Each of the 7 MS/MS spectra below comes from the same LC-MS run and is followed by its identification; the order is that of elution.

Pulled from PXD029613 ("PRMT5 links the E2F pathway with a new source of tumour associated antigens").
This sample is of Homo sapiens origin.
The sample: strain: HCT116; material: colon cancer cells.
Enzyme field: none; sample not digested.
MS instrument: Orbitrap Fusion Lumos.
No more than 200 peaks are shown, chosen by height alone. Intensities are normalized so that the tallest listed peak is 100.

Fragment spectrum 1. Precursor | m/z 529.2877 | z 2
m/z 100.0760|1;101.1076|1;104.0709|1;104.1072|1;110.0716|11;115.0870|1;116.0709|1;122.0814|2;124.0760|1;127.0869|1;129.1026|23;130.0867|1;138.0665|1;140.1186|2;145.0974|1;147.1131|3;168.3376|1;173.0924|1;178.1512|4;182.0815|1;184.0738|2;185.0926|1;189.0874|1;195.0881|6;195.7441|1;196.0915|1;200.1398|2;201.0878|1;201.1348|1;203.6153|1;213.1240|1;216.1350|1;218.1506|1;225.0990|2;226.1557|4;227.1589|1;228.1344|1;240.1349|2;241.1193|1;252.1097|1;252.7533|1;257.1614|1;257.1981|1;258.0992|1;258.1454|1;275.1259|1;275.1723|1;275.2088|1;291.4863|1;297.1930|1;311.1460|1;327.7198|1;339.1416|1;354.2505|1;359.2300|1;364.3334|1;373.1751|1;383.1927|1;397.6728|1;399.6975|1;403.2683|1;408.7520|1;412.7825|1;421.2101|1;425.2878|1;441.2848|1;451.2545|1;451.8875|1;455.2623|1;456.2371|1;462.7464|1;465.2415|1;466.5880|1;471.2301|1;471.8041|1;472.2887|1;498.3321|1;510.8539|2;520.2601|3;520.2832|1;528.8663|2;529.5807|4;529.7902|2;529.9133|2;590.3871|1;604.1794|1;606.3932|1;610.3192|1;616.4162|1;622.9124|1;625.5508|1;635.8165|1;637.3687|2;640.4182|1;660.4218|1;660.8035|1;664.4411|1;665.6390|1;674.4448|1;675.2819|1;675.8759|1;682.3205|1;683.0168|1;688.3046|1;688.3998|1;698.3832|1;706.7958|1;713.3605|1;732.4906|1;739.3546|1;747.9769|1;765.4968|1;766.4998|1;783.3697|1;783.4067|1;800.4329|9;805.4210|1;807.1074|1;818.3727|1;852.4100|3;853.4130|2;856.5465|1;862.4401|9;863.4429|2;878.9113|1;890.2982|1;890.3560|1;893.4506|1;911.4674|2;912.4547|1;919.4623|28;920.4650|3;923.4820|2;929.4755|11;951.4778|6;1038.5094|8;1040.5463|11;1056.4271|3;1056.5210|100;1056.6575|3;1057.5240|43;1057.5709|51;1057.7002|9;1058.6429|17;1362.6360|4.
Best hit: KEYFSKQK
Conf.: 90%
Runners-up: n/a
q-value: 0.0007
Protein: Peroxiredoxin-1 (PRDX1, Q06830)
Interpreted peaks: 101.1076 (a1); 129.1026 (y1-H2O); 130.0867 (y1-NH3); 147.1131 (y1); 240.1349 (b2-H2O); 241.1193 (b2-NH3); 257.1614 (y2-H2O); 258.1454 (b2); 275.1723 (y2); 403.2683 (y3); 421.2101 (b3); 456.2371 (b7++); 465.2415 (y7++); 472.2887 (y4-H2O); 520.2832 (precursor-H2O++); 637.3687 (y5); 783.4067 (b6); 800.4329 (y6); 893.4506 (b7-H2O); 911.4674 (b7); 912.4547 (y7-NH3); 929.4755 (y7); 1057.5709 (precursor)

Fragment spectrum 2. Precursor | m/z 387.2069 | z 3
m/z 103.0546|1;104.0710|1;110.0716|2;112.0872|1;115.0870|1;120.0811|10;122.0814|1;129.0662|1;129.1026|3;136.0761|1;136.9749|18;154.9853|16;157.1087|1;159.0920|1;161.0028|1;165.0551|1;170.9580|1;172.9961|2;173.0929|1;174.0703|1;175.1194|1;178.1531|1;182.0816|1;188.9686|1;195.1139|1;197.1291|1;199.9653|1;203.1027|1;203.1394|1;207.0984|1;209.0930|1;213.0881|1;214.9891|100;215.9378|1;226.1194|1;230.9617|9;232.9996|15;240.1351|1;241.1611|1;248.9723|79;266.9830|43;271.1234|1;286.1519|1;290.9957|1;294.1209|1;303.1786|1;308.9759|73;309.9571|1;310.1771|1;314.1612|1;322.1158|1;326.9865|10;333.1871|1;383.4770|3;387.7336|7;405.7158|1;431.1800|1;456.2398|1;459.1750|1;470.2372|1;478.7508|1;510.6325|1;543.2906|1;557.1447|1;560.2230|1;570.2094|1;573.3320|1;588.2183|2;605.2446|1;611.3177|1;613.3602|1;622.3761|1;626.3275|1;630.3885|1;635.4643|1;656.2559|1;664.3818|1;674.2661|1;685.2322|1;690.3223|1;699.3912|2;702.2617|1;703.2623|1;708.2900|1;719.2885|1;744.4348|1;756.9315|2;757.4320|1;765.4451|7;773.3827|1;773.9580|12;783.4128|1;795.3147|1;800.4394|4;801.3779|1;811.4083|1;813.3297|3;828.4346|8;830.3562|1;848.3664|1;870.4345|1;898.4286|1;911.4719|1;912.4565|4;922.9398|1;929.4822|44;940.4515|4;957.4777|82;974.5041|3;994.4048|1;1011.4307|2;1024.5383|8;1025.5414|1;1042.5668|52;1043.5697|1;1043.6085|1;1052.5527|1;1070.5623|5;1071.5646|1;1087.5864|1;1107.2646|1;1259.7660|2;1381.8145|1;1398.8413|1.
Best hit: REKEREEIA
Conf.: 95%
Runners-up: n/a
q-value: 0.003
Protein: Nuclear receptor coactivator 5 (NCOA5, Q9HCD5)
Interpreted peaks: 112.0872 (immonium R-NH3); 203.1394 (y2); 286.1519 (b2); 405.7158 (b6-H2O++); 470.2372 (b7-H2O++); 543.2906 (b4); 699.3912 (b5); 800.4394 (a6); 811.4083 (b6-NH3); 828.4346 (b6); 929.4822 (a7); 940.4515 (b7-NH3); 957.4777 (b7); 1042.5668 (a8); 1043.5697 (a8 13C); 1052.5527 (b8-H2O); 1070.5623 (b8); 1071.5646 (b8 13C)

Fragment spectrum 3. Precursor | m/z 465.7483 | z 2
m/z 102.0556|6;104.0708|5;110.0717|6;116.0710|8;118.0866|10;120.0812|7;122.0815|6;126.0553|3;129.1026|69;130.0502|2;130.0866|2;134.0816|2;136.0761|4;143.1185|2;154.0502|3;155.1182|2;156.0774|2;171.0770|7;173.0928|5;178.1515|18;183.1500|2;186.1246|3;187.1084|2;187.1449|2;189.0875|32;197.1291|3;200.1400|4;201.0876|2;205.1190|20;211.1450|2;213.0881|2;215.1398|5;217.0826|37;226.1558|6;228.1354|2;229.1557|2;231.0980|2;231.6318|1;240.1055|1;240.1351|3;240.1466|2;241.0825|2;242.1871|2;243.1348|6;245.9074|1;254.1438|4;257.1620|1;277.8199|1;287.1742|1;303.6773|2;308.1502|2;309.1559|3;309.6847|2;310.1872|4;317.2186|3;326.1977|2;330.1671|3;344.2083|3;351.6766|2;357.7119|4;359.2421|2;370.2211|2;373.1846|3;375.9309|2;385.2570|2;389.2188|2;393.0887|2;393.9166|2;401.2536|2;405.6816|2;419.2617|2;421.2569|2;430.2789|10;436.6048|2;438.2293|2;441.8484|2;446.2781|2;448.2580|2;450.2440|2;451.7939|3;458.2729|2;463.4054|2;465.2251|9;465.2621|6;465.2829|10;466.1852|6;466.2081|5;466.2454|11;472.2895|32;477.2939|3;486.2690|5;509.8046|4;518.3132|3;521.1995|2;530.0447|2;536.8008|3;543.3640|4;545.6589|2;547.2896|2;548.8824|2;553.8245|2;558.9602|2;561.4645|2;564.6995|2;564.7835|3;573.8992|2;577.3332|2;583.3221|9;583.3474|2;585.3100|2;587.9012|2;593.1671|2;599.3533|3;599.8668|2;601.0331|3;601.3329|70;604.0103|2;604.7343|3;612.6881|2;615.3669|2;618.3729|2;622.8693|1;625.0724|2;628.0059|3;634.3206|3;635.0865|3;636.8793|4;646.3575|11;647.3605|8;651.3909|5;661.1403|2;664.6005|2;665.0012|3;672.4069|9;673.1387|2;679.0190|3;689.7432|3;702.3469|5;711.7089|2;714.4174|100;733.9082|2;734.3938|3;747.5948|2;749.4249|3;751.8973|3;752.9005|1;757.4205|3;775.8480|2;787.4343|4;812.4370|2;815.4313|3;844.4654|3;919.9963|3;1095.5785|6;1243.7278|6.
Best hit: SEIESRLP
Conf.: 99%
Runners-up: n/a
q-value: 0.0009
Protein: Transcription factor RFX3 (RFX3, P48380)
Interpreted peaks: 102.0556 (immonium E); 116.0710 (y1); 189.0875 (a2); 211.1450 (y2-H2O); 215.1398 (int EI-CO); 217.0826 (b2); 228.1354 (y4-NH3++); 229.1557 (y2); 243.1348 (int EI); 330.1671 (b3); 351.6766 (b6++); 357.7119 (y6++); 373.1846 (int ESR); 385.2570 (y3); 472.2895 (y4); 486.2690 (int IESR); 583.3221 (y5-H2O); 601.3329 (y5); 702.3469 (b6); 714.4174 (y6); 787.4343 (a7); 815.4313 (b7)

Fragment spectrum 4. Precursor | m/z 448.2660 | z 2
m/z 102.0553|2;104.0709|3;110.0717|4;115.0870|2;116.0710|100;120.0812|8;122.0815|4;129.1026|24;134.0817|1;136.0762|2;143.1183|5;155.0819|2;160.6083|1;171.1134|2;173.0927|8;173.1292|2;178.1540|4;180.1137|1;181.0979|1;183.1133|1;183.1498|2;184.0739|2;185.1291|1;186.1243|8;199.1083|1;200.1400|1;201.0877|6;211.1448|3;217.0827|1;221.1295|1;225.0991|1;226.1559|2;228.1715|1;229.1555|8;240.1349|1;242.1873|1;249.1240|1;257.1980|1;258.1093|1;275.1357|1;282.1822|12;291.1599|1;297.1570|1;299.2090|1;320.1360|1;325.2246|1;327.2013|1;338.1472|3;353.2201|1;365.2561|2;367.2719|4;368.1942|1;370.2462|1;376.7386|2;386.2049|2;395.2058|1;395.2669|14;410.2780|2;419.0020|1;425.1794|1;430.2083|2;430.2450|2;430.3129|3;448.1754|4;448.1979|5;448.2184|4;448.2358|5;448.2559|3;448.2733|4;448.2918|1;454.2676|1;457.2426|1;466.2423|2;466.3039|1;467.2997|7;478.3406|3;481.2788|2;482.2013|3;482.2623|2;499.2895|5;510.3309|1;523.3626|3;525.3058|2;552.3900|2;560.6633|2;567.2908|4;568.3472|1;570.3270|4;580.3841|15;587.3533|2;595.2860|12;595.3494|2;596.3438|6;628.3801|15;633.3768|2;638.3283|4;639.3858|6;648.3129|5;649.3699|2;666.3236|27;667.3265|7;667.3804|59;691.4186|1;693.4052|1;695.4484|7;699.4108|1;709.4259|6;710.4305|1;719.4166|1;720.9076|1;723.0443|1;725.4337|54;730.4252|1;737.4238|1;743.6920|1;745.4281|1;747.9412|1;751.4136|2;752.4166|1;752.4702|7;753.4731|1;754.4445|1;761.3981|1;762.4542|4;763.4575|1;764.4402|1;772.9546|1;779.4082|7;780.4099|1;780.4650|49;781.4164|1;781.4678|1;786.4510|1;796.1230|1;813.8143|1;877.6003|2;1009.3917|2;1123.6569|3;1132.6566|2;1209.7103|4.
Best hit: AEGKPLALP
Conf.: 95%
Runners-up: n/a
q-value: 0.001
Protein: Phosphatidylinositol 3-kinase catalytic subunit type 3 (PIK3C3, Q8NEB9)
Interpreted peaks: 102.0553 (immonium E); 116.0710 (y1); 173.0927 (a2); 185.1291 (int LA); 186.1243 (int GK); 201.0877 (b2); 211.1448 (y2-H2O); 226.1559 (int KP); 229.1555 (y2); 258.1093 (b3); 282.1822 (y3-H2O); 368.1942 (b4-H2O); 386.2049 (b4); 395.2669 (y4-H2O); 410.2780 (int KPLA); 510.3309 (y5); 568.3472 (a6); 596.3438 (b6); 639.3858 (a7); 649.3699 (b7-H2O); 667.3804 (b7); 695.4484 (y7); 752.4702 (a8); 753.4731 (a8 13C); 762.4542 (b8-H2O); 763.4575 (b8-H2O 13C); 780.4650 (b8); 781.4678 (b8 13C)

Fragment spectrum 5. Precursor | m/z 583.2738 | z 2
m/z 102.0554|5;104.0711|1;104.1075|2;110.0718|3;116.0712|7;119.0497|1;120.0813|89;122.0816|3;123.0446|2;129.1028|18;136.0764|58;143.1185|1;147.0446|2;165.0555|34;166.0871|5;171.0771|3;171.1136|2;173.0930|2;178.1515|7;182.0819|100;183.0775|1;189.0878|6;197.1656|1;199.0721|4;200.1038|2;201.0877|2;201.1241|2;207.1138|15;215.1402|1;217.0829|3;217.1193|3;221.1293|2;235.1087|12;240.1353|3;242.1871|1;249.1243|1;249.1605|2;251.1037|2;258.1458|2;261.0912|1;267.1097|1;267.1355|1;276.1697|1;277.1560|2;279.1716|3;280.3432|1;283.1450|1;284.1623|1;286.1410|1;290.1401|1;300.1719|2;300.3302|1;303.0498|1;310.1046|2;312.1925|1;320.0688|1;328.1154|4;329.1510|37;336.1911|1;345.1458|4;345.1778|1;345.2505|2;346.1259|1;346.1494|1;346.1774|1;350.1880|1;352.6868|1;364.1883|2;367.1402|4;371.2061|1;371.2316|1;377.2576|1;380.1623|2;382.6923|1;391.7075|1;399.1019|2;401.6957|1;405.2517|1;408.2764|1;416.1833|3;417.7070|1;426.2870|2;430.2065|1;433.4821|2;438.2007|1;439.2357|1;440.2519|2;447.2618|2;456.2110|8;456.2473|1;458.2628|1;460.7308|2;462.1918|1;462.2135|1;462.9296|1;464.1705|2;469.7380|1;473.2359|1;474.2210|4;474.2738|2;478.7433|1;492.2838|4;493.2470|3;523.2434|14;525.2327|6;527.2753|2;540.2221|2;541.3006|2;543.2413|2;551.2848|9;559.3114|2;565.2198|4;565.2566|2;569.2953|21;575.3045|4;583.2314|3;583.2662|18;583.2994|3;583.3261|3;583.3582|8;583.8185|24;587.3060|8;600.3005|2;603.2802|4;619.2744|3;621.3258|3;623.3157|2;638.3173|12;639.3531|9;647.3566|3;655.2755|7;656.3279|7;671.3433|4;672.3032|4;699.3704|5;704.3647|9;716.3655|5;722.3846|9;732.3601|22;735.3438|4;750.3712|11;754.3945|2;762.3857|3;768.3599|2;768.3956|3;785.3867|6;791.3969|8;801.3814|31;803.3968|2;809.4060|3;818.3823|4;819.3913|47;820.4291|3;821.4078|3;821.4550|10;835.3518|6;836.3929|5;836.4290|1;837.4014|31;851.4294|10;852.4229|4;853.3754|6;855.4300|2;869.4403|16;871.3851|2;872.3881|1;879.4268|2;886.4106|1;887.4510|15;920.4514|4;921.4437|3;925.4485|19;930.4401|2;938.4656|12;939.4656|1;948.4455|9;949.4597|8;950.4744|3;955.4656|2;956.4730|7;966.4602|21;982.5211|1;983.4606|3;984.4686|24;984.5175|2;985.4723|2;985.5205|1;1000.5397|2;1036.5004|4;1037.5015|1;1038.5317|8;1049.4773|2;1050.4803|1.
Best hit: ESEKLYSFY
Conf.: 99%
Runners-up: n/a
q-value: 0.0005
Protein: Histone-lysine N-methyltransferase SMYD3 (SMYD3, Q9H7B4)
Interpreted peaks: 102.0554 (a1); 120.0813 (immonium F); 136.0764 (immonium Y); 182.0819 (y1); 189.0878 (a2); 199.0721 (b2-H2O); 207.1138 (int SF-CO); 217.0829 (b2); 235.1087 (int SF); 240.1353 (int EK-H2O); 242.1871 (int KL); 249.1605 (int LY-CO); 251.1037 (int YS); 258.1458 (int EK); 277.1560 (int LY); 328.1154 (b3-H2O); 329.1510 (y2); 345.1778 (int SEK); 346.1259 (b3); 346.1774 (int LYS-H2O); 364.1883 (int LYS); 371.2316 (int EKL); 405.2517 (int KLY); 416.1833 (y3); 456.2110 (b4-H2O); 458.2628 (int SEKL); 474.2210 (b4); 492.2838 (int KLYS); 559.3114 (a5); 569.2953 (b5-H2O); 587.3060 (b5); 732.3601 (b6-H2O); 750.3712 (b6); 803.3968 (y6-NH3); 809.4060 (a7); 819.3913 (b7-H2O); 820.4291 (y6); 837.4014 (b7); 956.4730 (a8); 966.4602 (b8-H2O); 984.4686 (b8); 985.4723 (b8 13C); 1036.5004 (y8); 1037.5015 (y8 13C)

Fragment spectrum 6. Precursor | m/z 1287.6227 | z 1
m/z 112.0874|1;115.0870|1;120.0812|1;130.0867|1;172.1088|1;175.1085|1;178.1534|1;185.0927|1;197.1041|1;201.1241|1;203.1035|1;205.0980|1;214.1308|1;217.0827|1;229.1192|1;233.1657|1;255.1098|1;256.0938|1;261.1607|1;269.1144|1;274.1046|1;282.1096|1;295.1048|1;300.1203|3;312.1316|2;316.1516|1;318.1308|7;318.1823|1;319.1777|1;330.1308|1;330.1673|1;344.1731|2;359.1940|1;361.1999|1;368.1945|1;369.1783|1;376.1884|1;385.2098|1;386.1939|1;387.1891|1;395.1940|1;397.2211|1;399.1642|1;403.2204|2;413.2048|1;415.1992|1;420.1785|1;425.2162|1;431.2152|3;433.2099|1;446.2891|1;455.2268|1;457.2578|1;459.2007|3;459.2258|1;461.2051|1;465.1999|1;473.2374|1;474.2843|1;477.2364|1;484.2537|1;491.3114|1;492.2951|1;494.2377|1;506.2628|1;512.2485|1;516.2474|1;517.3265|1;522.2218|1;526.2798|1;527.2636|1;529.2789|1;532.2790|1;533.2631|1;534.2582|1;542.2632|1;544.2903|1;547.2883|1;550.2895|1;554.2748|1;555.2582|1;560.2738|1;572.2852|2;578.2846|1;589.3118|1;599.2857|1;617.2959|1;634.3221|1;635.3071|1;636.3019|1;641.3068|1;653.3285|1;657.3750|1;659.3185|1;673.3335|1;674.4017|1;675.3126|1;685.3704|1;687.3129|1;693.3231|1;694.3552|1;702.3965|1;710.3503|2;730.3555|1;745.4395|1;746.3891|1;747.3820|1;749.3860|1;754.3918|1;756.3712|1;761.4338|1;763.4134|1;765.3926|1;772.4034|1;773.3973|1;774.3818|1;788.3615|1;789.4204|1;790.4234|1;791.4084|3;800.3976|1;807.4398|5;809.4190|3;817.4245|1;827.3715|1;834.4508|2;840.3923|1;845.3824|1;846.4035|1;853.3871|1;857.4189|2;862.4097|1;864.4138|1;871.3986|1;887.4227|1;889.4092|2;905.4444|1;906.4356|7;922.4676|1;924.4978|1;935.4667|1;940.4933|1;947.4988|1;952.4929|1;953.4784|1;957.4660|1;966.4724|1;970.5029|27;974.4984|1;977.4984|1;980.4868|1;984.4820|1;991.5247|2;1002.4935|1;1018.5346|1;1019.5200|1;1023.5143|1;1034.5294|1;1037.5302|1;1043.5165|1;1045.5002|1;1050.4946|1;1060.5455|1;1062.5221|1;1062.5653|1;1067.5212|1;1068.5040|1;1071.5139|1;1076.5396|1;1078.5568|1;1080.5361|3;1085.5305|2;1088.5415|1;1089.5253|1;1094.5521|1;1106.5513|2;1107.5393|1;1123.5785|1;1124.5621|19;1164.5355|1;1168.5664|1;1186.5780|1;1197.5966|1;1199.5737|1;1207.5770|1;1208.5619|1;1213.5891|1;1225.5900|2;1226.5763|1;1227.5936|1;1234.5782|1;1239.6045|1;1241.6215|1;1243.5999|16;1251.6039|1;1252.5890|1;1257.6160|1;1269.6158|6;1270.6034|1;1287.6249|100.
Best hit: TTDLFGRDLSY
Conf.: 99%
Runners-up: n/a
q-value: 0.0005
Protein: Heterogeneous nuclear ribonucleoprotein F (HNRNPF, P52597)
Interpreted peaks: 112.0874 (immonium R-NH3); 120.0812 (immonium F); 175.1085 (a2); 201.1241 (int LS); 203.1035 (b2); 205.0980 (int FG); 214.1308 (int GR); 217.0827 (int TD); 229.1192 (int DL); 233.1657 (int LF-CO); 261.1607 (int LF); 269.1144 (y2); 316.1516 (int DLS); 318.1308 (b3); 318.1823 (int LFG); 330.1673 (int TDL); 361.1999 (int FGR); 376.1884 (int DLF); 403.2204 (a4); 431.2152 (b4); 433.2099 (int DLFG); 474.2843 (int LFGR); 477.2364 (int TDLF); 550.2895 (a5); 560.2738 (b5-H2O); 578.2846 (b5); 617.2959 (b6-H2O); 635.3071 (b6); 636.3019 (y5-NH3); 653.3285 (y5); 693.3231 (y6-NH3); 710.3503 (y6); 763.4134 (a7); 773.3973 (b7-H2O); 774.3818 (b7-NH3); 791.4084 (b7); 840.3923 (y7-NH3); 857.4189 (y7); 889.4092 (b8-NH3); 906.4356 (b8); 952.4929 (y8-H2O); 953.4784 (y8-NH3); 970.5029 (y8); 991.5247 (a9); 1002.4935 (b9-NH3); 1019.5200 (b9); 1067.5212 (y9-H2O); 1068.5040 (y9-NH3); 1078.5568 (a10); 1085.5305 (y9); 1088.5415 (b10-H2O); 1089.5253 (b10-NH3); 1106.5513 (b10); 1168.5664 (y10-H2O); 1186.5780 (y10); 1269.6158 (precursor-H2O); 1270.6034 (precursor-NH3); 1287.6249 (precursor)

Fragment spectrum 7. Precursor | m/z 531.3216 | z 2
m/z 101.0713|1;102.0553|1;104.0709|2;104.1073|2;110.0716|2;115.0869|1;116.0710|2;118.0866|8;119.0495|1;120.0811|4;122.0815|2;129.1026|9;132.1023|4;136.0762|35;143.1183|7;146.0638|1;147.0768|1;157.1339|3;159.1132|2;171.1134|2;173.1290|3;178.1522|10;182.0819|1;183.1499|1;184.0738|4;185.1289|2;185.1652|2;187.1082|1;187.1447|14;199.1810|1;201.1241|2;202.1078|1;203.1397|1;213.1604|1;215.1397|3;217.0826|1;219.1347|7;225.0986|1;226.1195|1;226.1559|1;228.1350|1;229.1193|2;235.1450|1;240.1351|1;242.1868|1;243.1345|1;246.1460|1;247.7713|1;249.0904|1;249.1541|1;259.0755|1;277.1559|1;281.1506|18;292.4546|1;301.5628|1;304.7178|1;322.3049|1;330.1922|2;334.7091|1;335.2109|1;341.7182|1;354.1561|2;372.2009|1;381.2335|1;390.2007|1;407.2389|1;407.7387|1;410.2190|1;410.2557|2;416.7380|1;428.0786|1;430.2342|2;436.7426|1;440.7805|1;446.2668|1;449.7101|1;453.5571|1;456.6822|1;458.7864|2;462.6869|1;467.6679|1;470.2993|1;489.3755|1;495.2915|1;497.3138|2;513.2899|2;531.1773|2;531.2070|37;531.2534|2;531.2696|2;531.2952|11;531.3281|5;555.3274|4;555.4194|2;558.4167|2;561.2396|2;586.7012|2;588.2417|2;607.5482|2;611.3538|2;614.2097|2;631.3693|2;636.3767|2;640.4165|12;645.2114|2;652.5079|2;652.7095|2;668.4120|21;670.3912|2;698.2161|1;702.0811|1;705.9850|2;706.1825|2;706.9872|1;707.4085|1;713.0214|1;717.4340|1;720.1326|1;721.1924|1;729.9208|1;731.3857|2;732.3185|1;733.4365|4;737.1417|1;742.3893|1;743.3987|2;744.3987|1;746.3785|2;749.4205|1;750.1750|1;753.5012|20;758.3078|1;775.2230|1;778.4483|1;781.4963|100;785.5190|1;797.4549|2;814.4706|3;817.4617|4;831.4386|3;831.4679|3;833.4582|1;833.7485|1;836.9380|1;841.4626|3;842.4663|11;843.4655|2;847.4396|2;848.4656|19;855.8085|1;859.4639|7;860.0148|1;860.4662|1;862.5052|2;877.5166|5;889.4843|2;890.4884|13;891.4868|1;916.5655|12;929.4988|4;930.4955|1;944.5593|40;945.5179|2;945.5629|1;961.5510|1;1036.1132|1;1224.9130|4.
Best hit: ALVRDILYV
Conf.: 99%
Runners-up: n/a
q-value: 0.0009
Protein: Gamma-tubulin complex component 3 (TUBGCP3, Q96CW5)
Interpreted peaks: 118.0866 (y1); 136.0762 (immonium Y); 157.1339 (a2); 185.1289 (b2); 185.1652 (int LV-CO); 201.1241 (int DI-CO); 213.1604 (int LV); 229.1193 (int DI); 277.1559 (int LY); 281.1506 (y2); 334.7091 (b6++); 555.3274 (b5); 640.4165 (a6); 668.4120 (b6); 753.5012 (a7); 778.4483 (y6); 781.4963 (b7); 877.5166 (y7); 916.5655 (a8); 944.5593 (b8); 945.5629 (b8 13C)